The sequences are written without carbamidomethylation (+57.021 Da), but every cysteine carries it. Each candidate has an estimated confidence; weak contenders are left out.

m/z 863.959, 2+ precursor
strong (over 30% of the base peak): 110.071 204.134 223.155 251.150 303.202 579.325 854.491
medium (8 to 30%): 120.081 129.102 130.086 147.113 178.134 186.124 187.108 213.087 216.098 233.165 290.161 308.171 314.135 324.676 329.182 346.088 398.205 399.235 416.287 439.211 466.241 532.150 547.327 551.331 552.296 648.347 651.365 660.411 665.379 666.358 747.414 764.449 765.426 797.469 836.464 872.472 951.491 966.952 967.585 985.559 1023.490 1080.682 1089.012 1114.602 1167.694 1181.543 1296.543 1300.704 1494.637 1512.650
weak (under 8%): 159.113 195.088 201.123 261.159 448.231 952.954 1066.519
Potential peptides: {"TPDLSVQ[+0.9840]LPSADLELK": "strong"}
Modifications: deamidation on Q7; Molecular formula: C76H127N17O28; Matched intensity: 11%; Bond coverage: 6 of 15; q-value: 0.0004; Source protein: AHNAK nucleoprotein 2 (Ahnak2, A0A7N9VR94); Precursor neutral mass: 1725.903 Da; Residues the ladder does not order: T1-D3, S5-V6, P9-L15
Peak assignments:
- y1, 147.113
- y8, 872.472
- y9, 985.559
- y10, 1114.602
- y12, 1300.704
- b3, 314.135
- y1-H2O, 129.102
- y1-NH3, 130.086

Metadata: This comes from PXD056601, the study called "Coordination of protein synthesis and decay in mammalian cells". The sample was taken from Mus musculus. Peptides were produced with trypsin as the protease. Instrument and fragmentation method: Orbitrap Exploris 480, HCD.